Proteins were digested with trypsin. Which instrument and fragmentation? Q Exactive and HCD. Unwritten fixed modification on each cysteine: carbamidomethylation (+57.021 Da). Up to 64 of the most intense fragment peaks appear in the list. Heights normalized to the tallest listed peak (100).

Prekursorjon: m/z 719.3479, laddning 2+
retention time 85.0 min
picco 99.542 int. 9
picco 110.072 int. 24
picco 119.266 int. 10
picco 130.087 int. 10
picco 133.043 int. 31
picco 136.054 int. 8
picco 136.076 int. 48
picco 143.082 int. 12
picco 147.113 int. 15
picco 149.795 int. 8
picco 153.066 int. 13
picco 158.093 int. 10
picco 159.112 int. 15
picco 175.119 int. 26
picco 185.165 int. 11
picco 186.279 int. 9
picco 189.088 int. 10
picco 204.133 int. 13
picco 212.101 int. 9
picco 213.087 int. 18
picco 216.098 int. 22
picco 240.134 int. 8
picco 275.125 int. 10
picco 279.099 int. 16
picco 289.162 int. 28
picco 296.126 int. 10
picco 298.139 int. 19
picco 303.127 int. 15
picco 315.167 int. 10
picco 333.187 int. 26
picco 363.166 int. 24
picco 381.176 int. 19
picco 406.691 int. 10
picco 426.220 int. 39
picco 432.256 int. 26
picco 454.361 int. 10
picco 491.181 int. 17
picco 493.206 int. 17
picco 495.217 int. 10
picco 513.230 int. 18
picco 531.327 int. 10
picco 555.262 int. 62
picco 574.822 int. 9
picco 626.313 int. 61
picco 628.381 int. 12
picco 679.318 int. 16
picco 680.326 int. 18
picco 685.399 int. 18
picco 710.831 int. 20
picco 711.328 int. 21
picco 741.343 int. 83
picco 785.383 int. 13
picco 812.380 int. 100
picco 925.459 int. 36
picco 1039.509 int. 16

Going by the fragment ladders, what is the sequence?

The precursor appears at m/z 719.3479 with charge 2+; its neutral mass is 1436.681 Da.

y series from the C-terminal end, starting value H2O + H+ (19.018):
y1 175.119: +156.101 = R
y2 289.162: +114.043 = N
y3 426.220: +137.058 = H
y4 555.262: +129.042 = E
y5 741.343: +186.081 = W
y6 812.380: +71.037 = A
y7 925.459: +113.079 = L/I
y8 1039.509: +114.050 = N
Gap from the last y ion to MH+: 398.18 = a gap, left open

b series, reading in from the N-terminus, initial value a proton (1.007):
b? 298.139: +297.132 = a gap, left open
b? 513.230: +215.091 = perhaps N + T, or Q + S (order unknown)
b? 626.313: +113.083 = L/I

Between the cleavages of b 298.139 and y 1039.509, by the precursor mass: 101.05 = T

Reading, N- to C-terminus: {297.132}TNLAWEHNR (unresolved stretches are given as masses). Each L may be isoleucine.

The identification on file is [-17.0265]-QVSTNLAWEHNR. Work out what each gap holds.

[-17.0265]-QVS accounts for the 297.132 gap (calc. 297.132).
Peptide mass: 1436.680 Da (calculated).

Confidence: confident, 99%
Labelled peaks: 812.380 [y6+], 741.343 [y5+], 555.262 [y4+], 626.313 [b6+], 426.220 [y3+], 925.459 [y7+], 289.162 [y2+], 175.119 [y1+], 110.072 [imm(H)], 216.098 [int(TN)], 711.328 [p-NH3++ isotope], 710.831 [p-NH3++], 298.139 [b3+], 381.176 [b4-H2O+], 680.326 [b7-NH3+], 513.230 [b5+], 1039.509 [y8+], 303.127 [int(STN)], 495.217 [b5-H2O+], 158.093 [y1-NH3+], 189.088 [int(ST)], 406.691 [y6++]